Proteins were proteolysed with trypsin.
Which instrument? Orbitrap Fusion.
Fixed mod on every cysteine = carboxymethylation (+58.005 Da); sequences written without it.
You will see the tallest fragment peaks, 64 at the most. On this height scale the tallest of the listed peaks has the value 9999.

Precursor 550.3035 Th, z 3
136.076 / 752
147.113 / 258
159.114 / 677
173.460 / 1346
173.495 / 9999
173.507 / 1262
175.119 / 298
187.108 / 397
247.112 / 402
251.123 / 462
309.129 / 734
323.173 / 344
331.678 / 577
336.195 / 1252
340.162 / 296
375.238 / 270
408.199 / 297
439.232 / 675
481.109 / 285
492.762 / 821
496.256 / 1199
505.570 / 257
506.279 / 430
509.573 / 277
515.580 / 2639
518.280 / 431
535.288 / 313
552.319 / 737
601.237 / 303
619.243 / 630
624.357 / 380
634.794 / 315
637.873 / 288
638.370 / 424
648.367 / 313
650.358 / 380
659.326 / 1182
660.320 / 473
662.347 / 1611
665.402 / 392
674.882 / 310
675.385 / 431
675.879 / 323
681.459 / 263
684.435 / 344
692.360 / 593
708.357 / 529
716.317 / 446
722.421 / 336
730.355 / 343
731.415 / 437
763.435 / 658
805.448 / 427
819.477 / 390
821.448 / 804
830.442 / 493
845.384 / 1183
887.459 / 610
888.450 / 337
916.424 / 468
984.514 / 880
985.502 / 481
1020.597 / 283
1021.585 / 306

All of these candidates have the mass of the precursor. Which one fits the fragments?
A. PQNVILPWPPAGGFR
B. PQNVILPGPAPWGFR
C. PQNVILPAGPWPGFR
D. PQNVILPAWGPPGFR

Answer: B

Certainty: confident, 99%
Explained peaks:
m/z 662.347: y5
m/z 984.514: y9
m/z 492.762: y9++
m/z 552.319: b5
m/z 439.232: b4
m/z 887.459: y8
m/z 331.678: y5++
m/z 830.442: y7
m/z 665.402: b6
m/z 819.477: b8
m/z 535.288: b5-NH3
m/z 648.367: b6-NH3
m/z 175.119: y1
m/z 340.162: b3